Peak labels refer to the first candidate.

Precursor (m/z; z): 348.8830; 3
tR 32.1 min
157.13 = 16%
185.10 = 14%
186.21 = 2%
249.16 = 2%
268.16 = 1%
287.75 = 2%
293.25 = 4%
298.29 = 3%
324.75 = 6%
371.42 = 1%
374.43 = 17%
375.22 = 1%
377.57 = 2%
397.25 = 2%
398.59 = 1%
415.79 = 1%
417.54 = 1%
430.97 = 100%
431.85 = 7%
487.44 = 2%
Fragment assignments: {"324.75": "y5²⁺", "374.43": "y6²⁺", "430.97": "y7²⁺", "185.10": "b2", "298.29": "b3", "157.13": "a2 or y1-H2O"}
Peptide candidates:
#1 ALLVLM(+15.99)GRR (very strong)
Elemental formula: C45H85N15O11S
Theoretical neutral mass: 1043.6274 Da
Error: -0.2 ppm
Bond coverage: 3 of 8
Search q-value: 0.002
Source protein: Profilin (PFN3, K4IWU4)
Protein positions: 106-114
Taxon: Sus scrofa
Neutral mass: 1043.627 Da
Order not shown by the fragments: A1-L2, L5-R9

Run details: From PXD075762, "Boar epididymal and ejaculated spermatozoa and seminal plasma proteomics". The sample material stems from Sus scrofa domesticus. Experimental condition: strain: Pietrain; material: ejaculated spermatozoa; health: mature fertile; fraction: gel band 18; extract: SDS extraction, SDS-PAGE in-gel tryptic digest. The protease here was trypsin. Data were collected with CID fragmentation on LTQ Orbitrap Velos. MS2 resolution: low (0.5 m/z tolerance).